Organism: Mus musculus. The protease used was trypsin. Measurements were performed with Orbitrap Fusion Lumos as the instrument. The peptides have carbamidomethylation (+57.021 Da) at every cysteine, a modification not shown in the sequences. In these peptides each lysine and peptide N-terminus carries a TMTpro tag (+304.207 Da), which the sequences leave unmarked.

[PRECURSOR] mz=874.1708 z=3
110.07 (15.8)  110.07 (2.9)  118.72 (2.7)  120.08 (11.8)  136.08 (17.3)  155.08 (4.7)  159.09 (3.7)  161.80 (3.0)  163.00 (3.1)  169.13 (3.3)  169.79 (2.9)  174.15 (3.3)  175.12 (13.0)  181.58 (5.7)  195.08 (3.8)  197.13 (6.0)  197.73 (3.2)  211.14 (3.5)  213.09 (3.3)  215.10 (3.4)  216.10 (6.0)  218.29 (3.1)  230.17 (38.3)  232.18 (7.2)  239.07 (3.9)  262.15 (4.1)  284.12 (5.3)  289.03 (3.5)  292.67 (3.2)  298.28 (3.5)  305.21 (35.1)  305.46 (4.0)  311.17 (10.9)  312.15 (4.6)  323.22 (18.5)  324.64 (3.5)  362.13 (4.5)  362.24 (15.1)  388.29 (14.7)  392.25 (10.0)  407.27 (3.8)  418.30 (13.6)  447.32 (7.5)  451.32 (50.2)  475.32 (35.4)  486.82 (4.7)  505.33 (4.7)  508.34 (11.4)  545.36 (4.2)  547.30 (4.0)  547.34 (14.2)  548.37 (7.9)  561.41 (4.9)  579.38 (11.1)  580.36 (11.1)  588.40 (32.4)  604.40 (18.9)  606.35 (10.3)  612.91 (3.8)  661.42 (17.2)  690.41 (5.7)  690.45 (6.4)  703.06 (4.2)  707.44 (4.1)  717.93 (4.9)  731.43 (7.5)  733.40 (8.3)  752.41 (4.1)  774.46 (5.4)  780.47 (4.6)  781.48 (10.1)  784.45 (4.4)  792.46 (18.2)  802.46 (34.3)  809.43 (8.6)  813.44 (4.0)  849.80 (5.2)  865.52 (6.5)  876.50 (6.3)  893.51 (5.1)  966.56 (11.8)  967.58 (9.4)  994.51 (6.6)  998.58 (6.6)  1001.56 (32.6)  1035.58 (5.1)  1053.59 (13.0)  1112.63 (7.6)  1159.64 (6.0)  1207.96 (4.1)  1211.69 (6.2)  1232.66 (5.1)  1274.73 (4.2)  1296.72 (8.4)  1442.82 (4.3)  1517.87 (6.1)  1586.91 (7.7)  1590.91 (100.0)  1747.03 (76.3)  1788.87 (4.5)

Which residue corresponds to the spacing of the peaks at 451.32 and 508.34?
The distance between the peaks is 57.02, which fits the residue mass of glycine (G), 57.02.

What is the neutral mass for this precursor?
Take the m/z, subtract 1.00728, multiply what remains by 3, and you get 2619.491 Da.

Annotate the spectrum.
451.32 -> y1; 305.21 -> intact tag; 802.46 -> b5; 547.34 -> b2; 418.30 -> b1; 120.08 -> immonium F; 508.34 -> y2; 579.38 -> y3; 1112.63 -> b8; 731.43 -> b4; 998.58 -> b7; 1211.69 -> b9; 690.41 -> y4-NH3; 774.46 -> a5; 784.45 -> b5-H2O; 707.44 -> y4

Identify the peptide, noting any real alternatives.
LEPSAPVNVGNTAVFLQAGK
Est. probability: 99%
Competing matches: nothing close

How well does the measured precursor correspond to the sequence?
The expected m/z is 874.1700, making the error +0.9 ppm.

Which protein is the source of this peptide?
MICAL-like protein 2 (Micall2, Q3TN34), residues 634 to 653.

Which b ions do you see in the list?
b1, b2, b4, b5, b7, b8 and b9.